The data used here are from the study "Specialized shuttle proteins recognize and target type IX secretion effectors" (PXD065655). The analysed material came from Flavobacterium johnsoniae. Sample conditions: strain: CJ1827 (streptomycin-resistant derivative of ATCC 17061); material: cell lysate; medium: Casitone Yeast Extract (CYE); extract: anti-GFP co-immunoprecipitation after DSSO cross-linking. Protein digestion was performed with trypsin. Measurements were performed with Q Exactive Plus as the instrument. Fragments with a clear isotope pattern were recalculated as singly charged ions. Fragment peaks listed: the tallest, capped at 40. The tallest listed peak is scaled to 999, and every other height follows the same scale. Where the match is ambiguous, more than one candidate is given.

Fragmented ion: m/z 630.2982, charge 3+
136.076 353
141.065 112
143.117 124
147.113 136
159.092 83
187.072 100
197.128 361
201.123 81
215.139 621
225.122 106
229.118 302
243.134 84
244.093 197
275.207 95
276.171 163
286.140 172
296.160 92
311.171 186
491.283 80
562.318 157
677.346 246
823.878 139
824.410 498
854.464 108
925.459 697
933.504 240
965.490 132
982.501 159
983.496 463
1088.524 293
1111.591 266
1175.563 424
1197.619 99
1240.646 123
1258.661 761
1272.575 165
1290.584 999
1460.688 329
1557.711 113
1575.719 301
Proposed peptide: ELADGIDSYTFDASEKK
Estimated probability: 99%
Modifications: none
Chemical formula: C82H125N19O32
Precursor mass error: -0.5 ppm
Explained intensity: 67%
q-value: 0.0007
Species: Flavobacterium johnsoniae
Measured neutral mass: 1887.873 Da
Residues whose order the peaks leave open: E1-L2, G5-I6, S14-E15
Marked peaks: 147.113 y(1)+; 275.207 y(2)+; 491.283 y(4)+; 562.318 y(5)+; 677.346 y(6)+; 824.410 y(7)+; 925.459 y(8)+; 1088.524 y(9)+; 1175.563 y(10)+; 1290.584 y(11)+; 1460.688 y(13)+; 1575.719 y(14)+; 823.878 y(15)++; 243.134 b(2)+; 1272.575 y(11)-H2O+; 1557.711 y(14)-H2O+; 225.122 b(2)-H2O+; 296.160 b(3)-H2O+; 215.139 a(2)+; 187.072 int. AD; 201.123 int. ID-CO; 229.118 int. ID; 244.093 int. ADG; 286.140 int. DGI; 136.076 Y immonium